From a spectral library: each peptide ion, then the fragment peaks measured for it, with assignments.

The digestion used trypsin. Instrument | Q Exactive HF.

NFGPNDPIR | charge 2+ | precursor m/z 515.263
[72.082]=18
[84.045]=7
[84.082]=11
[85.380]=4
[86.097]=69 Imm-L/I
[87.056]=13 a1
[88.040]=53 Imm-D
[97.188]=5
[101.071]=4
[102.056]=10
[110.072]=13
[112.087]=4 Imm-R-NH3
[115.087]=4
[120.081]=80 Imm-F
[127.087]=10 int GP-CO
[129.103]=7
[130.066]=18
[130.087]=4
[136.076]=9
[143.118]=7
[147.113]=6
[155.082]=7 int GP
[157.134]=4
[171.113]=5
[175.087]=17
[175.119]=36 y1
[183.149]=4 int PI-CO
[185.129]=4
[189.103]=4
[201.124]=4
[211.144]=3 int PI
[212.104]=4 int PN
[213.088]=5 int DP
[215.082]=6
[217.098]=26
[232.141]=4
[234.124]=100 a2
[243.077]=4
[245.093]=17 b2-NH3
[260.104]=8
[262.119]=28 b2
[285.087]=4
[302.114]=6 b3-NH3
[319.141]=6 b3
[327.130]=7 int PND
[347.682]=5 y6-NH3++
[356.193]=17 y6++
[368.231]=7 y3-NH3
[384.153]=4 int GPND
[384.704]=4 y7++
[385.256]=99 y3
[463.232]=6
[500.286]=7 y4
[541.207]=4
[546.268]=3
[614.327]=9 y5
[617.307]=5
[711.379]=33 y6
[731.392]=4
[746.386]=6
[751.379]=7 y7-NH3
[768.402]=84 y7
[813.359]=3
[925.455]=18
Estimated probability: 99%

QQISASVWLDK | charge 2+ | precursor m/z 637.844
[101.071]=49 a1
[102.056]=37
[104.053]=40
[110.072]=40
[120.081]=23
[128.082]=18
[129.066]=38
[129.103]=55 y1-H2O
[130.065]=14
[130.087]=28 y1-NH3
[133.061]=19
[136.076]=28
[141.103]=22
[146.093]=42
[147.113]=60 y1
[157.098]=13
[159.092]=62 Imm-W
[173.129]=18 int IS-CO
[175.119]=21
[187.071]=11
[199.181]=24
[201.124]=31 int IS
[211.120]=18
[212.104]=23
[226.119]=15
[227.176]=10
[229.119]=10 int LD
[239.114]=55 b2-H2O
[240.098]=100 b2-NH3
[244.129]=12 y2-H2O
[257.125]=43 b2
[261.156]=12
[262.140]=68 y2
[272.178]=14 int WL-CO
[300.171]=16 int WL
[325.187]=26
[327.167]=17
[342.204]=21
[345.179]=11 int SASV
[352.198]=14 b3-H2O
[353.181]=19 b3-NH3
[373.188]=10 int SVW
[375.225]=44 y3
[415.197]=12 int WLD
[422.202]=17
[538.227]=14
[561.304]=54 y4
[597.304]=11 b6-H2O
[609.264]=11
[617.328]=11
[628.837]=53 parent-H2O++
[660.393]=16
[678.357]=12
[696.370]=21 b7-H2O
[708.271]=14
[738.306]=19
[747.403]=37 y6
[818.443]=29 y7
[862.413]=11
[882.450]=18 b8-H2O
[905.475]=71 y8
[975.502]=12
[1018.560]=32 y9
[1049.469]=12
Estimated probability: 99%

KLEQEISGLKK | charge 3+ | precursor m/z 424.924
[97.191]=5
[101.072]=3 Imm-Q
[101.108]=4 a1
[102.056]=29 Imm-E
[129.066]=3
[129.103]=100 y1-H2O
[130.050]=3
[130.087]=6 y1-NH3
[145.061]=2
[147.113]=10 y1
[175.119]=2
[195.077]=2
[195.113]=4
[197.129]=4
[197.165]=2
[212.140]=5
[213.124]=5
[215.140]=4
[223.162]=2 y4++
[224.177]=1 b2-H2O
[225.160]=2 b2-NH3
[240.098]=4
[241.082]=2
[242.187]=9 b2
[243.134]=3
[257.197]=4 y2-H2O
[258.109]=6
[258.146]=3 int ISG
[258.180]=2 y2-NH3
[266.677]=4 y5++
[267.179]=5
[275.208]=12 y2
[325.225]=2
[343.233]=2 a3
[352.114]=2
[353.219]=3 b3-H2O
[369.140]=2 int EQE-H2O
[371.232]=4 b3
[379.235]=2
[386.243]=2 int SGLK
[387.153]=3 int EQE
[388.254]=2
[389.298]=1
[404.251]=2
[445.314]=10 y4
[482.265]=6 b4-NH3
[499.285]=5 b4
[500.294]=6
[515.339]=2
[532.347]=27 y5
[533.349]=30
[594.293]=2
[595.299]=2
[601.338]=3
[610.319]=3 b5-H2O
[611.312]=7
[612.311]=10
[628.329]=9 b5
[629.334]=13
[645.430]=3 y6
[646.431]=4
[742.411]=2
[743.424]=2
[775.471]=2
Estimated probability: 99%

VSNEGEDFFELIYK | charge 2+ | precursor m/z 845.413
[120.081]=55 Imm-F
[129.103]=38 y1-H2O
[130.087]=22 y1-NH3
[136.076]=45 Imm-Y
[147.113]=52 y1
[159.113]=31 a2
[169.097]=16 b2-H2O
[175.119]=22
[185.056]=18
[187.072]=18 int EG
[187.108]=30 b2
[199.072]=12
[201.087]=9
[201.124]=10
[202.082]=42 int SN
[216.098]=31 int NE-CO
[226.083]=28 int NE-H2O
[226.118]=18
[235.108]=10
[243.134]=13 int EL
[244.093]=49 int NE
[270.109]=9
[272.125]=21
[277.118]=15 int FE
[283.141]=19 b3-H2O
[292.165]=11 y2-H2O
[301.115]=14 int NEG
[301.151]=22 b3
[310.177]=100 y2
[314.098]=16
[331.126]=22 int SNE
[371.121]=16
[385.208]=10
[390.202]=15 int FEL
[402.201]=10 a4
[410.173]=10 int DFF
[423.261]=41 y3
[424.186]=13 int FFE
[430.199]=13 b4
[536.346]=35 y4
[539.214]=16 int EDFF
[652.299]=16
[665.389]=28 y5
[670.335]=9
[765.386]=9
[812.457]=32 y6
[833.405]=12
[834.397]=10
[838.358]=14
[842.417]=10
[959.527]=24 y7
[961.497]=11
[965.441]=15
[1018.476]=9
[1019.476]=10
[1064.514]=10
[1074.555]=40 y8
[1191.573]=9
[1192.571]=16
[1203.604]=17 y9
[1260.617]=61 y10
[1305.654]=10
[1389.663]=14 y11
[1390.651]=15
Estimated probability: 99%

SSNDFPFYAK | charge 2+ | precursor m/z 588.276
[84.045]=7
[84.082]=11 Imm-K-NH3
[86.097]=30
[87.056]=34 Imm-N
[88.040]=4 Imm-D
[97.189]=5
[101.072]=4
[102.056]=17
[110.072]=6
[120.081]=100 Imm-F
[129.066]=15
[129.103]=17 y1-H2O
[130.087]=14 y1-NH3
[136.076]=11 Imm-Y
[147.077]=44 a2
[147.113]=24 y1
[157.061]=7 b2-H2O
[159.113]=3
[175.072]=23 b2
[175.119]=4
[183.113]=4
[184.072]=4 int SN-H2O
[185.056]=4
[187.072]=3
[187.109]=8
[191.118]=31
[200.140]=5 y2-H2O
[202.082]=9 int SN
[217.134]=12 int FP-CO
[218.151]=19 y2
[219.113]=17
[230.077]=15 int ND
[235.108]=3 int YA
[245.129]=24 int FP
[262.138]=7
[286.141]=8
[289.115]=3 b3
[317.110]=7 int SND
[334.140]=21
[357.214]=3
[361.209]=11
[377.146]=3 int NDF
[381.214]=23 y3
[385.210]=7
[392.198]=3 int FPF
[404.142]=6 b4
[408.192]=18 int PFY
[419.158]=6
[460.277]=6
[479.232]=9 int PFYA
[484.277]=4
[500.237]=7
[506.190]=4
[528.280]=9 y4
[559.348]=4
[599.304]=4
[625.336]=49 y5
[745.410]=17
[772.404]=15 y6
[844.478]=5
[887.432]=6 y7
[959.503]=9
[1001.464]=5
[1030.549]=5
Estimated probability: 99%